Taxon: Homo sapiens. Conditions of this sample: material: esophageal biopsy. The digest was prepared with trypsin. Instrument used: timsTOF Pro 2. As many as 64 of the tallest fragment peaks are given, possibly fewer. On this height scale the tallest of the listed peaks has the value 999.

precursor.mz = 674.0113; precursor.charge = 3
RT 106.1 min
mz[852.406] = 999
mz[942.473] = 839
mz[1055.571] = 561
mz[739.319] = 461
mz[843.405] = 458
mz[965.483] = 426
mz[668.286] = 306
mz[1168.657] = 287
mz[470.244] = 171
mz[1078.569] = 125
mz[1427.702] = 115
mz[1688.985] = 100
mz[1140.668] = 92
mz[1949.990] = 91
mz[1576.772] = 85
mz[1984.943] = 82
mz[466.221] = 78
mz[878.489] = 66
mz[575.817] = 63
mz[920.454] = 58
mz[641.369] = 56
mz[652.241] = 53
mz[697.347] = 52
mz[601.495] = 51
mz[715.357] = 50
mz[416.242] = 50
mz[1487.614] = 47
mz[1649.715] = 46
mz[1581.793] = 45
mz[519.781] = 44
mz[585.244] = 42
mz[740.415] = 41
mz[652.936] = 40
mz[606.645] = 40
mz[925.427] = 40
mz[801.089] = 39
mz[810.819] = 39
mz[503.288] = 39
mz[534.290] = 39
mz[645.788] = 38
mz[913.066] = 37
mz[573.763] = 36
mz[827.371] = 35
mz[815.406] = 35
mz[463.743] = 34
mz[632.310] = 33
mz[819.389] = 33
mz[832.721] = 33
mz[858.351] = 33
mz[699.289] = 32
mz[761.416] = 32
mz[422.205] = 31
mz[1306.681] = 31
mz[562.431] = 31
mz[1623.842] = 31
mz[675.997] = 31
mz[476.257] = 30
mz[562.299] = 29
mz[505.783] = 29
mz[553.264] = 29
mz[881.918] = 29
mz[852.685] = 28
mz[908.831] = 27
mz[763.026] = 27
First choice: QRGQPFEVLIIASDDGFK (prob. 90%)
PTMs: none | Source protein: Galectin-7 (LGALS7, P47929) | Position in protein: 82-99 | Protein's organism: Homo sapiens | Measured neutral mass: 2019.012 Da
Peak labels:
mz[852.406] = 999 y8
mz[942.473] = 839 b8
mz[1055.571] = 561 b9
mz[739.319] = 461 y7
mz[843.405] = 458 b7
mz[965.483] = 426 y9
mz[668.286] = 306 y6
mz[1168.657] = 287 b10
mz[470.244] = 171 b4
mz[1078.569] = 125 y10
mz[1427.702] = 115 none
mz[1688.985] = 100 none
mz[1140.668] = 92 none
mz[1949.990] = 91 none
mz[1576.772] = 85 none
mz[1984.943] = 82 none
mz[466.221] = 78 y4
mz[878.489] = 66 none
mz[575.817] = 63 b10-H2O^2+
mz[920.454] = 58 none
mz[641.369] = 56 b11^2+
mz[652.241] = 53 none
mz[697.347] = 52 b6-NH3
mz[601.495] = 51 none
mz[715.357] = 50 none
mz[416.242] = 50 none
mz[1487.614] = 47 none
mz[1649.715] = 46 none
mz[1581.793] = 45 none
mz[519.781] = 44 none
mz[585.244] = 42 none
mz[740.415] = 41 none
mz[652.936] = 40 none
mz[606.645] = 40 none
mz[925.427] = 40 none
mz[801.089] = 39 none
mz[810.819] = 39 none
mz[503.288] = 39 none
mz[534.290] = 39 none
mz[645.788] = 38 none
mz[913.066] = 37 none
mz[573.763] = 36 none
mz[827.371] = 35 none
mz[815.406] = 35 a7
mz[463.743] = 34 none
mz[632.310] = 33 none
mz[819.389] = 33 none
mz[832.721] = 33 none
mz[858.351] = 33 none
mz[699.289] = 32 none
mz[761.416] = 32 none
mz[422.205] = 31 b7^2+
mz[1306.681] = 31 y12
mz[562.431] = 31 none
mz[1623.842] = 31 none
mz[675.997] = 31 none
mz[476.257] = 30 none
mz[562.299] = 29 none
mz[505.783] = 29 none
mz[553.264] = 29 none
mz[881.918] = 29 none
mz[852.685] = 28 none
mz[908.831] = 27 none
mz[763.026] = 27 none